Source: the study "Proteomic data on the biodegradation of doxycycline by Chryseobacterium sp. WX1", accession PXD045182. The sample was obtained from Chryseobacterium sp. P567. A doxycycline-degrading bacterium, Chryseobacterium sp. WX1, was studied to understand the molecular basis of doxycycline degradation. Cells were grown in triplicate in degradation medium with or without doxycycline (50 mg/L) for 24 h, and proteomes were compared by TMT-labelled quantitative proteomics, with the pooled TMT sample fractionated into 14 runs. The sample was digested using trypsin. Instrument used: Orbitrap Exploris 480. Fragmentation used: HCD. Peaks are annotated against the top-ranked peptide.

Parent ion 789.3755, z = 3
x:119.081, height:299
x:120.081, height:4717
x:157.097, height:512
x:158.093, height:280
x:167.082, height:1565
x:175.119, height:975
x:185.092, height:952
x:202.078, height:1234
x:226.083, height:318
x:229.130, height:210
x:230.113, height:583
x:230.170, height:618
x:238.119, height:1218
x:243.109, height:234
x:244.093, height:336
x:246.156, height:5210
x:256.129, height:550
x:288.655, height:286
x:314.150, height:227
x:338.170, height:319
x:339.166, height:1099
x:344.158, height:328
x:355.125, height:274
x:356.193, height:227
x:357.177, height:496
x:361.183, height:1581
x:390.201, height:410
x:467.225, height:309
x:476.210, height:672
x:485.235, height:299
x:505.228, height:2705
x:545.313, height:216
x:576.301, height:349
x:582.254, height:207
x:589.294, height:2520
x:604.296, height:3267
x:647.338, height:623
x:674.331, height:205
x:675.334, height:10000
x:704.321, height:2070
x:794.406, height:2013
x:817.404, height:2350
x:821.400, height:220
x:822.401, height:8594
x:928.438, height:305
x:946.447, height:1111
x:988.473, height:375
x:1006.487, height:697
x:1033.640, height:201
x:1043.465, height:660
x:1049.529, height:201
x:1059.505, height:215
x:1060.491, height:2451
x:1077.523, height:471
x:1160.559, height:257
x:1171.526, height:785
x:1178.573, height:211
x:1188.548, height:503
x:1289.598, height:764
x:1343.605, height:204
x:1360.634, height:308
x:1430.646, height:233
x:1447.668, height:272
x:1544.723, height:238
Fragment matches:
y1 +R 175.119
y2 +A 246.156
y3 +D 361.183
y4 +D 476.210
y5 +L 589.294
y6 +D 704.321
y7 +L 817.404
y8 +E 946.447
y9 +N 1060.491
y10 +Q 1188.548
y11 +T 1289.598
y12 +A 1360.634
y13 +S 1447.668
y14 +P 1544.723
b1 +[+229.1629]-C[+57.0215] 390.201
b2 +D 505.228
b3 +V 604.296
b4 +A 675.334
b5 +F 822.401
b7 +PS 1006.487
b8 +A 1077.523
b9 +T 1178.573
y1-17 158.093
y2-17 229.130
y3-17 344.158
y8-18 928.438
y9-17 1043.465
y10-17 1171.526
y12-17 1343.605
y13-17 1430.646
b7-18 988.473
b8-18 1059.505
b9-18 1160.559
a3 576.301
a4 647.338
a5 794.406
a8 1049.529
internal PS-28 157.097
internal PS-18 167.082
internal PS 185.092
internal NE-18 226.083
internal TQ 230.113
internal PSA-18 238.119
internal QN 243.109
internal NE 244.093
internal PSA 256.129
internal NEL-18 339.166
internal NEL 357.177
internal QNEL 485.235
imm(F) 120.081
tag ion 230.170
Candidates, best first: {"[+229.1629]-C[+57.0215]DVAFPSATQNELDLDDAR": "confident"}
PTMs: a TMT 6/10/11-plex tag on the N-terminus and carbamidomethylation on C1; Precursor error: -0.5 ppm; Intensity explained: 94%; Bond coverage: 18 of 18; Source protein: Glutamate dehydrogenase (EU348_18330, A0A411DRP5); Order not shown by the fragments: none